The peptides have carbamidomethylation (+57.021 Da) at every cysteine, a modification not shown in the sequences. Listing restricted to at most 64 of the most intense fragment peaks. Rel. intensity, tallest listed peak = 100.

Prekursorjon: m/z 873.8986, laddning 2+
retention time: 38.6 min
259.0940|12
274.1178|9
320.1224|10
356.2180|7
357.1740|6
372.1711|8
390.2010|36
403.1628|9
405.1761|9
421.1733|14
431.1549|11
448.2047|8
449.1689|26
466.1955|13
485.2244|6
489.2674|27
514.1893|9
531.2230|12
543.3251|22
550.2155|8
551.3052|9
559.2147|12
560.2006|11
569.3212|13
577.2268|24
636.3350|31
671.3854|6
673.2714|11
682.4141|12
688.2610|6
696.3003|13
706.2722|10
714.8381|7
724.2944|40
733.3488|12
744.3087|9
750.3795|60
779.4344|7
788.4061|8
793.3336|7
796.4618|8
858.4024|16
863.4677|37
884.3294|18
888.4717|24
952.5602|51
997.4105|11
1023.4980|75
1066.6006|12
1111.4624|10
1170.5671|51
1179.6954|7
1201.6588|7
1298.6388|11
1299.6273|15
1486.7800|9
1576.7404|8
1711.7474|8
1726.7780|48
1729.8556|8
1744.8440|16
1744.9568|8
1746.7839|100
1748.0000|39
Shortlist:
#1 N[Deamidated]GFEQFCINFVNEK - confident, 98%
Error: +6.1 ppm | Intensity explained: 56% | Bond coverage: 9 of 13
Explained peaks:
390.2010,y3
489.2674,y4
636.3350,y5
750.3795,y6
863.4677,y7
1023.4980,y8
1170.5671,y9
1298.6388,y10
320.1224,b3
449.1689,b4
577.2268,b5
724.2944,b6
884.3294,b7
997.4105,b8
1111.4624,b9
733.3488,y6-NH3
431.1549,b4-H2O
559.2147,b5-H2O
560.2006,b5-NH3
421.1733,a4
696.3003,a6
1746.7839,p
405.1761,int(FEQ)

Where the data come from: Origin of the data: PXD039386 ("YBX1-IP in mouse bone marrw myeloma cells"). organism=Mus musculus. Experimental condition: material: bone marrow myeloma cells; treatment: immunoprecipitation with anti-YBX1 antibody; extract: YBX1 immunoprecipitate, in-gel trypsin digest. Proteins were proteolysed with trypsin. The peptide ions were fragmented by CID; the mass spectrometer was Q Exactive HF.